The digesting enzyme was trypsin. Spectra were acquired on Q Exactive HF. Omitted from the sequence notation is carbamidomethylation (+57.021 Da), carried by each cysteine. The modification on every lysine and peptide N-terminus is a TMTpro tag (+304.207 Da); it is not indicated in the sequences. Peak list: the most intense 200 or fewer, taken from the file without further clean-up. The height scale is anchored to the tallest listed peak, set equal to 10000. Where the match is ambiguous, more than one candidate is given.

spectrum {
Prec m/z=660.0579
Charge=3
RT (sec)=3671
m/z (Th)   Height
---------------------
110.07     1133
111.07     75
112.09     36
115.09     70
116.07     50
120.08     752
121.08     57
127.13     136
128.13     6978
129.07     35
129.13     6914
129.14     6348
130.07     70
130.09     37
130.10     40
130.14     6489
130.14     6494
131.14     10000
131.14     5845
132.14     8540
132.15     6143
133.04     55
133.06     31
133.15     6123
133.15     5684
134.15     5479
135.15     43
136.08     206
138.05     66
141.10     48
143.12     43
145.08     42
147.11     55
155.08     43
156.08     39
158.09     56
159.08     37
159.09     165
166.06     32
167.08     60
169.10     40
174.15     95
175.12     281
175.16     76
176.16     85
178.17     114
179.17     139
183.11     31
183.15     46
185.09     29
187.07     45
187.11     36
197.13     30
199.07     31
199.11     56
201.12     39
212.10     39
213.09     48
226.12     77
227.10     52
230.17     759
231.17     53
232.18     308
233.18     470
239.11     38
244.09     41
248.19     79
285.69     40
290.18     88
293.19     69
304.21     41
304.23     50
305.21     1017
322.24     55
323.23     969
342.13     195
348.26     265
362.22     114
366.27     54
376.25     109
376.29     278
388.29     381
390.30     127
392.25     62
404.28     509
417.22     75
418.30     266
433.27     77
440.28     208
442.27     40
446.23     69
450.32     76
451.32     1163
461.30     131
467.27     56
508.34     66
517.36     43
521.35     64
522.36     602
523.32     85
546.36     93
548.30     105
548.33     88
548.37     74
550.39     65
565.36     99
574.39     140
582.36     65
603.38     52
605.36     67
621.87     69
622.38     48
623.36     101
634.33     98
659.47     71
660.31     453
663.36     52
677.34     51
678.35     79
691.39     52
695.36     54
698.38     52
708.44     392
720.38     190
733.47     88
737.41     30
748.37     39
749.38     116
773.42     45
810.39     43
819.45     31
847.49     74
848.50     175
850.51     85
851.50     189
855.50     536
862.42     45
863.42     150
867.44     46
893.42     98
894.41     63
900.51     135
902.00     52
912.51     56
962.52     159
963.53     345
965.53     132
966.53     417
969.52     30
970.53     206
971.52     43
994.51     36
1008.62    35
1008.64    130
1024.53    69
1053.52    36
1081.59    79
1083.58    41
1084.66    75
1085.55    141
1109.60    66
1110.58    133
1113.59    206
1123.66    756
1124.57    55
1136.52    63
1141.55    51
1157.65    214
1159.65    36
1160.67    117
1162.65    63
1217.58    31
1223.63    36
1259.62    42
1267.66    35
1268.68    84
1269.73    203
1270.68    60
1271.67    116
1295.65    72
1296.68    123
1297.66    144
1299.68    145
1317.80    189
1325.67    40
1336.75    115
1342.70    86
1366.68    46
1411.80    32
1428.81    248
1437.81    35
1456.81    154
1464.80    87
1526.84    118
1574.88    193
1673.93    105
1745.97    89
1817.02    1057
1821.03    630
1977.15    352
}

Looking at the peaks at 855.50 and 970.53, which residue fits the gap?
They sit 115.03 apart, and that matches asparagine (N) with deamidation (residue mass 115.03).

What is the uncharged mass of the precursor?
It comes to 1977.152 Da, via (m/z − 1.00728) × 3.

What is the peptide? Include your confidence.
VGKDN(+0.98)FWAK (99%)

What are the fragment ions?
451.32 = y1; 522.36 = y2; 708.44 = y3; 855.50 = y4; 970.53 = y5; 1085.55 = y6; 1574.88 = y8; 404.28 = b1; 461.30 = b2; 1008.64 = b4; 1123.66 = b5; 1456.81 = b7; 376.29 = a1; 1428.81 = a7; 605.36 = int(GKD); 663.36 = int(KDN(+0.98)); 720.38 = int(GKDN(+0.98)); 120.08 = imm(F); 159.09 = imm(W); 305.21 = tag ion; 127.13 = reporter; 128.13 = reporter; 129.13 = reporter; 129.14 = reporter; 130.14 = reporter; 130.14 = reporter; 131.14 = reporter; 131.14 = reporter; 132.14 = reporter; 132.15 = reporter; 133.15 = reporter; 133.15 = reporter; 134.15 = reporter; 135.15 = reporter; 121.08 = imm(F) iso1

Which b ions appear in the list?
b1, b2, b4, b5 and b7.

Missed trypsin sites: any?
1, namely after K3.